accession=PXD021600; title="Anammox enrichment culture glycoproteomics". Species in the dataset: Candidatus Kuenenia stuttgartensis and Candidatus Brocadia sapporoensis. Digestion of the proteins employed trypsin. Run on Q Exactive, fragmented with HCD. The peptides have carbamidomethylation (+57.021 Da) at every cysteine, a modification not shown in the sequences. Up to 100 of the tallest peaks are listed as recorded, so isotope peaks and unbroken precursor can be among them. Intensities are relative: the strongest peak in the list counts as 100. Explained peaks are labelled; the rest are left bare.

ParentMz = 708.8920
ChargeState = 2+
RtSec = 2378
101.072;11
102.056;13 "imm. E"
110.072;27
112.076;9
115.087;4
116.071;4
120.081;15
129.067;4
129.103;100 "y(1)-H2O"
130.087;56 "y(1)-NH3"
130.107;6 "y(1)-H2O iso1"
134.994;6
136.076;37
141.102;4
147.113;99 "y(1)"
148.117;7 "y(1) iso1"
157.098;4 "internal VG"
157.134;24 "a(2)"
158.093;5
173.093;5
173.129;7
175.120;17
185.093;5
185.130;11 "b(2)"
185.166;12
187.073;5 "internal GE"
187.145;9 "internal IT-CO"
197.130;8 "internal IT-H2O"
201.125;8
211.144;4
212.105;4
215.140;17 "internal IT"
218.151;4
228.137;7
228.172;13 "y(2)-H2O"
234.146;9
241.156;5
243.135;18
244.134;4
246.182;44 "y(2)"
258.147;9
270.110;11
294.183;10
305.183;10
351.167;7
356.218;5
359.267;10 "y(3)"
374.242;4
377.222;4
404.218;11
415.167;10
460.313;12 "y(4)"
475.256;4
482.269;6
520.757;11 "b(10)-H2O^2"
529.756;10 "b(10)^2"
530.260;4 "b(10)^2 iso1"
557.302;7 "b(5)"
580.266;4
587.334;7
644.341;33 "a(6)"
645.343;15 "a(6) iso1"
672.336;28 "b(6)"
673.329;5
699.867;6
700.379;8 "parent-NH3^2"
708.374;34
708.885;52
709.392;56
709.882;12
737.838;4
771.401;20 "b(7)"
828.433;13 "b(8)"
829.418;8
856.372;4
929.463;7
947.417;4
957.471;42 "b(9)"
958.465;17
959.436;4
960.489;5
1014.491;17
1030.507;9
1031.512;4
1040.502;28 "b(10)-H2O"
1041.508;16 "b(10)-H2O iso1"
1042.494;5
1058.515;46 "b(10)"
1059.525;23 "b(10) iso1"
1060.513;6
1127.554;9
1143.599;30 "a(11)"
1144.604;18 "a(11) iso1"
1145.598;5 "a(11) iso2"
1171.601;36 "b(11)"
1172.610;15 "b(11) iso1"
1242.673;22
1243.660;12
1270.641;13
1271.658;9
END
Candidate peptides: {"AITRDDVGETLVK": "confident"}
PTMs: none
Precursor mass error: +5.2 ppm
Intensity explained: 56%
Protein match: Nitrite oxidoreductase subunit A (narG, Q1PZD8)
Species: Kuenenia stuttgartiensis
Stretches of unproven order: A1-I2, T3-D5